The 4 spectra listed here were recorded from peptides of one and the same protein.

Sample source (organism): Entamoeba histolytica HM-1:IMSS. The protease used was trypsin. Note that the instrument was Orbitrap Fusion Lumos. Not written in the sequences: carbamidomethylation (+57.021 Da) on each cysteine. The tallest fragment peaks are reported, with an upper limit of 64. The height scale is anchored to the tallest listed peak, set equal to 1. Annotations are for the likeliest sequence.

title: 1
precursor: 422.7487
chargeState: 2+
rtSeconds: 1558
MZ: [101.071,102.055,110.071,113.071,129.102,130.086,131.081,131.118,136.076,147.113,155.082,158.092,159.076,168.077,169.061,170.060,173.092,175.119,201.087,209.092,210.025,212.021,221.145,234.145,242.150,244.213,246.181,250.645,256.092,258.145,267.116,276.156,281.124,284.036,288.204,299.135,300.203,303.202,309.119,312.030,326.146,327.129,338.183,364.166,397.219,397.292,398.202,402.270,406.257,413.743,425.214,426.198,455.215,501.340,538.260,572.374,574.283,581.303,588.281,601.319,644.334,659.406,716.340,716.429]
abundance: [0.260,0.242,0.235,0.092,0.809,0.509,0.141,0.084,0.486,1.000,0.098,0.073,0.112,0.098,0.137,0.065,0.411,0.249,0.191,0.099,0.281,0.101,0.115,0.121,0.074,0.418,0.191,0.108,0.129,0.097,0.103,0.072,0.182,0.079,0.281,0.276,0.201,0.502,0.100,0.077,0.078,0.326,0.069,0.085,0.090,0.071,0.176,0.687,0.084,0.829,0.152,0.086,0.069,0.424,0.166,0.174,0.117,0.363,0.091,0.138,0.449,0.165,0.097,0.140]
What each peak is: y1 +K = 147.113; y2 +V = 246.181; y3 +G = 303.202; y4 +V = 402.270; y5 +V = 501.340; y6 +A = 572.374; y7 +S = 659.406; y8 +G = 716.429; y1-H2O = 129.102; y1-NH3 = 130.086; b2-H2O = 168.077; b2-NH3 = 169.061; b3-NH3 = 256.092; b4-H2O = 326.146; b4-NH3 = 327.129; b5-H2O = 425.214; b5-NH3 = 426.198; b7-H2O = 581.303; a1 = 101.071; a2 = 158.092; precursor-H2O++ = 413.743; int SA-CO = 131.081; int SA = 159.076; int SAV = 258.145
Call: QGSAVVGVK
Estimated confidence: very strong
Other contenders: nothing close

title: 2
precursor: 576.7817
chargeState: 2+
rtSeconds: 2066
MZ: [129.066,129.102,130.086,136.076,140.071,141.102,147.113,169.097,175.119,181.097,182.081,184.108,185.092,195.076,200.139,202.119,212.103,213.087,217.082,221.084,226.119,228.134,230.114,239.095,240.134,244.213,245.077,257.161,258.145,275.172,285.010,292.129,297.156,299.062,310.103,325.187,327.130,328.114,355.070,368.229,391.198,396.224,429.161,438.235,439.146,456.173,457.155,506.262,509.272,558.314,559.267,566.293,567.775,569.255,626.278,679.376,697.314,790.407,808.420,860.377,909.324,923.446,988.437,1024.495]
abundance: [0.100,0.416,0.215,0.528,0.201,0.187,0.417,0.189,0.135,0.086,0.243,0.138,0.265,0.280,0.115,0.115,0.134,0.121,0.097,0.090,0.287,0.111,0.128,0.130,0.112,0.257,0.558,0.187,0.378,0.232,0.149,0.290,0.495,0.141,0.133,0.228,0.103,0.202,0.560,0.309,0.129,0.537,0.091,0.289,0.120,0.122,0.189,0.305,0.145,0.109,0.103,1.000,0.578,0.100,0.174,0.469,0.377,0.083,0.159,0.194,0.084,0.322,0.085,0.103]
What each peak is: y1 +K = 147.113; y2 +Q = 275.172; y3 +Y = 438.235; y4 +A = 509.272; y5 +G = 566.293; y6 +L = 679.376; y7 +E = 808.420; y8 +D = 923.446; y9 +T = 1024.495; b2 +QT = 230.114; y1-H2O = 129.102; y1-NH3 = 130.086; y2-H2O = 257.161; y2-NH3 = 258.145; y7-H2O = 790.407; b2-H2O = 212.103; b2-NH3 = 213.087; b3-H2O = 327.130; b3-NH3 = 328.114; b4-H2O = 456.173; b4-NH3 = 457.155; b5-H2O = 569.255; b6-H2O = 626.278; b7-H2O = 697.314; b8-H2O = 860.377; b9-H2O = 988.437; a2 = 202.119; precursor-H2O++ = 567.775; int GA = 129.066; int TD = 217.082; int DE = 245.077; int YQ = 292.129; immonium Y = 136.076
Call: QTDELGAYQK
Estimated confidence: very strong
Other contenders: nothing close

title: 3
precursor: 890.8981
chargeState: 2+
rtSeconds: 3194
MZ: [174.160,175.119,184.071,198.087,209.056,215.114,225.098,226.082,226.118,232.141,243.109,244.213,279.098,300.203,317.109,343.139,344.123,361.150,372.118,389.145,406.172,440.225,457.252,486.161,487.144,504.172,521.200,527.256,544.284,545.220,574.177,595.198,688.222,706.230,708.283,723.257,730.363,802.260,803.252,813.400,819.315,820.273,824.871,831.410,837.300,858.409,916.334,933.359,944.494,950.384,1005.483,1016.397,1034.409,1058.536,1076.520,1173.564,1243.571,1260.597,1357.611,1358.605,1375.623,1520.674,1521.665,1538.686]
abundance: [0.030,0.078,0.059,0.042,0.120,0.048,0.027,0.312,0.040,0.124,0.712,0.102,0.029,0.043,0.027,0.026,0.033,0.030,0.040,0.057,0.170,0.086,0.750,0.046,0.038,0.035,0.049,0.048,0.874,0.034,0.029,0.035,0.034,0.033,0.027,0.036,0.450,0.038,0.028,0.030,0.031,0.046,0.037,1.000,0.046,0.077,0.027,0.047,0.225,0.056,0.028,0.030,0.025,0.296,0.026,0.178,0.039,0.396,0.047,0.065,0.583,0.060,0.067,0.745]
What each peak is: y1 +R = 175.119; y2 +G = 232.141; y4 +PQ = 457.252; y5 +S = 544.284; y6 +W = 730.363; y7 +T = 831.410; y8 +I = 944.494; y9 +N = 1058.536; y10 +D = 1173.564; y11 +S = 1260.597; y12 +D = 1375.623; y13 +Y = 1538.686; b2 +NQ = 243.109; b3 +Y = 406.172; b4 +D = 521.200; b6 +SD = 723.257; b7 +N = 837.300; b8 +I = 950.384; y4-NH3 = 440.225; y5-NH3 = 527.256; y7-H2O = 813.400; y11-NH3 = 1243.571; y12-H2O = 1357.611; y12-NH3 = 1358.605; y13-H2O = 1520.674; y13-NH3 = 1521.665; y14-H2O++ = 824.871; b2-H2O = 225.098; b2-NH3 = 226.082; b3-NH3 = 389.145; b4-NH3 = 504.172; b6-NH3 = 706.230; b7-NH3 = 820.273; b8-NH3 = 933.359; b9-NH3 = 1034.409; a2 = 215.114; int PQ = 226.118; int YD = 279.098; int SDN = 317.109
Call: NQYDSDNITWSPQGR
Estimated confidence: very strong
Other contenders: nothing close

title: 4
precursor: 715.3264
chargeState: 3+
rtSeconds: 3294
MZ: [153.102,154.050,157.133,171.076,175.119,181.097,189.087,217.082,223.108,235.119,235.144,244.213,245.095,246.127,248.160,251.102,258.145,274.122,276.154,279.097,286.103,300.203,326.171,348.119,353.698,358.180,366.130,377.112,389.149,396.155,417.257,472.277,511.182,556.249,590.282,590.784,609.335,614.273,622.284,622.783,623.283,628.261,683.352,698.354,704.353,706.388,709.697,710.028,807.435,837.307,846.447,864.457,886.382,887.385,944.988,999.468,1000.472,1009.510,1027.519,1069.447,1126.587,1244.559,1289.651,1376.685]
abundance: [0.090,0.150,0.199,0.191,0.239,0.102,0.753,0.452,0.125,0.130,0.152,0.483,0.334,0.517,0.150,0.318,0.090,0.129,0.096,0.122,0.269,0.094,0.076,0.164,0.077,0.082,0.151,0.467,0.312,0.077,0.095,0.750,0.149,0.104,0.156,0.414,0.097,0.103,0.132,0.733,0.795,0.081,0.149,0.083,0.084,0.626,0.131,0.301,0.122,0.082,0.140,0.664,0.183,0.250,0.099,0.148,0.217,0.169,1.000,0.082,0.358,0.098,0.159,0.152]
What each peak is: y2 +EK = 276.154; y4 +PV = 472.277; y5 +H = 609.335; y6 +P = 706.388; y6++ = 353.698; y7 +T = 807.435; y8 +G = 864.457; y9 +Y = 1027.519; y10 +V = 1126.587; y11 +Y = 1289.651; y12 +S = 1376.685; b2 +SE = 217.082; b3 +C = 377.112; y2-H2O = 258.145; y8-H2O = 846.447; y9-H2O = 1009.510; b7-H2O = 837.307; a2 = 189.087; int YS-CO = 223.108; int PH = 235.119; int CI-CO = 246.127; int YS = 251.102; int CI = 274.122; int DY = 279.097; int PVE = 326.171; int DYS-H2O = 348.119; int DYS = 366.130; int CID = 389.149
Call: SECIDYSYVYGTPHPVEK
Estimated confidence: very strong
Other contenders: nothing close

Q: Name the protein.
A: Proteasome alpha subunit, putative (EHI_086080, C4M363).

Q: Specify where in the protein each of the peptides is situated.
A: NQYDSDNITWSPQGR (4-18), QGSAVVGVK (31-39), QTDELGAYQK (52-61), SECIDYSYVYGTPHPVEK (90-107).

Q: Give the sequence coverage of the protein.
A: The coverage comes to 52 of 249 residues, or 21%.